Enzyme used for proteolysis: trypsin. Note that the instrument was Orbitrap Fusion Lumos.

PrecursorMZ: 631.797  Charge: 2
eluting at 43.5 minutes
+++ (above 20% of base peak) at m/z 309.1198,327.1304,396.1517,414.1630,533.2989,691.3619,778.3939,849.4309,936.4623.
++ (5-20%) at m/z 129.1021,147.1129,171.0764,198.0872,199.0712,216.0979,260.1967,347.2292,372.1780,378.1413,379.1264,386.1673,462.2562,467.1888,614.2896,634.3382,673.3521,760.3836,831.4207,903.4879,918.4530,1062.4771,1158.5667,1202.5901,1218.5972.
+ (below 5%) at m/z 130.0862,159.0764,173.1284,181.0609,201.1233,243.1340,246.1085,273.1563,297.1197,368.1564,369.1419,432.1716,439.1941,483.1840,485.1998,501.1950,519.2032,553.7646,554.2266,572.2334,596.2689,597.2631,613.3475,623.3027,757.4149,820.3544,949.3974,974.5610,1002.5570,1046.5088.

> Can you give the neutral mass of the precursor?
Result 1261.579 Da; calc: (m/z − 1.00728) × 2.

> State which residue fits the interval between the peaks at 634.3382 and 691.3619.
gap=57.0237; residue=glycine (G); residue mass=57.0215

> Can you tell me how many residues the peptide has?
Number of residues: 13.

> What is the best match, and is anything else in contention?
[Gln->pyro-Glu]-QSQSASGTADSLK
ID confidence: 0.99
Other contenders: nothing close

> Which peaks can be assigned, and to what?
- 147.1129: y_1 +K
- 260.1967: y_2 +L
- 347.2292: y_3 +S
- 462.2562: y_4 +D
- 533.2989: y_5 +A
- 634.3382: y_6 +T
- 691.3619: y_7 +G
- 778.3939: y_8 +S
- 849.4309: y_9 +A
- 936.4623: y_10 +S
- 199.0712: b_2 +[Gln->pyro-Glu]-QS
- 327.1304: b_3 +Q
- 414.1630: b_4 +S
- 485.1998: b_5 +A
- 572.2334: b_6 +S
- 129.1021: y_1-H2O
- 130.0862: y_1-NH3
- 673.3521: y_7-H2O
- 760.3836: y_8-H2O
- 831.4207: y_9-H2O
- 918.4530: y_10-H2O
- 1046.5088: y_11-H2O
- 181.0609: b_2-H2O
- 309.1198: b_3-H2O
- 396.1517: b_4-H2O
- 467.1888: b_5-H2O
- 554.2266: b_6-H2O
- 171.0764: a_2
- 386.1673: a_4
- 159.0764: internal SA
- 173.1284: internal SL-CO
- 198.0872: internal SQ-H2O
- 201.1233: internal SL
- 216.0979: internal SQ
- 246.1085: internal SAS

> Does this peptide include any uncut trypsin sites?
Zero missed sites.

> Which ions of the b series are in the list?
b2, b3, b4, b5 and b6.

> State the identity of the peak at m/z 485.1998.
The annotation at m/z 485.1998 is b_5, which stands for the first 5 residues (QSQSA), charge 1+.